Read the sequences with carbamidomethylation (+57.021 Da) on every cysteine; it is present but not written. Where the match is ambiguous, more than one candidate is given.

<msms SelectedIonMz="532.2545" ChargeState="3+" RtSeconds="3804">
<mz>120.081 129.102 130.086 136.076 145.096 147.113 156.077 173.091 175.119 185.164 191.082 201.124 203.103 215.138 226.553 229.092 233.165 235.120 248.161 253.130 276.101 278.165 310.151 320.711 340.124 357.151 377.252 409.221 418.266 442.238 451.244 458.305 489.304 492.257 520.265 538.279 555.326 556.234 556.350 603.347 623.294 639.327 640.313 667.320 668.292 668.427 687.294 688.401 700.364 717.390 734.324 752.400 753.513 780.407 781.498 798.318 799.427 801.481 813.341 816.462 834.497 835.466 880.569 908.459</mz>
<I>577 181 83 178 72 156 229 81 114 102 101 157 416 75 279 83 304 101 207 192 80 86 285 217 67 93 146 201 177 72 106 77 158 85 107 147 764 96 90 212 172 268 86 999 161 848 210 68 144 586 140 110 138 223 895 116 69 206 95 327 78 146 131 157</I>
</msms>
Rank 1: RFFSEIQM(+15.99)MVGPH, 65% / RFFSEIQMM(+15.99)VGPH, 35%
Localization is not certain.
From protein: Glutamate dehydrogenase (Ferpe_1357, H9UD41); Location: 135-147; Measured neutral mass: 1593.742 Da
Fragment ions, assuming the first:
mz,ion
667.32,b5+
120.08,imm. F
310.15,y3+
639.33,a5+
156.08,y1+
780.41,b6+
687.29,y6+
409.22,y4+
253.13,y2+
623.29,y6-CH4SO+
908.46,b7+
538.28,b4+
798.32,y7-NH3+
520.27,b4-H2O+
451.24,b3+
235.12,y2-H2O+

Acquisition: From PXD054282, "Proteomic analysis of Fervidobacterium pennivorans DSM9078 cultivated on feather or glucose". Source species: Fervidobacterium pennivorans DSM 9078. Sample details: strain: DSM 9078; genome: CP003260. Digestion: trypsin. The experiment used Orbitrap Exploris 480 as its mass spectrometer.